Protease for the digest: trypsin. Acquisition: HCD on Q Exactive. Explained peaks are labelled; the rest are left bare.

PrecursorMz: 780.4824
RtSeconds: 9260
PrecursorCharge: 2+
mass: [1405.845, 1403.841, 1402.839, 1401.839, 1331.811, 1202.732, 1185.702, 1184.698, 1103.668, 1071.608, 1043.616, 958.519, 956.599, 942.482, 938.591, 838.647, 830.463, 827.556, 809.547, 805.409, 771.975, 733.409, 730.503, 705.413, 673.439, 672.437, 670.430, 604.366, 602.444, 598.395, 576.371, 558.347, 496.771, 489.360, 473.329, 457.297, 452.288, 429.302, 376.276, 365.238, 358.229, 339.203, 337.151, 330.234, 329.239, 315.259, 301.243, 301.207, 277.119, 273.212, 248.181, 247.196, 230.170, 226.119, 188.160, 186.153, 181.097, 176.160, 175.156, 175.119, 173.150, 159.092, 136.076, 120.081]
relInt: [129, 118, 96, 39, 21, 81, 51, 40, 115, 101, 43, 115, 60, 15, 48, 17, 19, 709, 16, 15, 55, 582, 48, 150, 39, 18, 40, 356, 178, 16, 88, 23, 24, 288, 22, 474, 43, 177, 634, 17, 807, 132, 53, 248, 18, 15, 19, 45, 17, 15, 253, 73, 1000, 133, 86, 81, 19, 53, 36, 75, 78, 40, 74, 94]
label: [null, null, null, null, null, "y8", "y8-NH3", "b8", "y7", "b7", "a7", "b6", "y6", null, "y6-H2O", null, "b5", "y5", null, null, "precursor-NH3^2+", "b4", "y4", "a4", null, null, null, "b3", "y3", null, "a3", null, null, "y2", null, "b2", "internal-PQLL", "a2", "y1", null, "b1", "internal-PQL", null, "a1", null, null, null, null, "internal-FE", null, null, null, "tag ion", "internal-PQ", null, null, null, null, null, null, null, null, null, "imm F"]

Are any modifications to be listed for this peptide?
Yes. What should be reported: a TMT 6/10/11-plex tag on the N-terminus and a TMT 6/10/11-plex tag on K9.

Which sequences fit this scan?
[+229.1629]-QVFEPQLLK[+229.1629] 0.99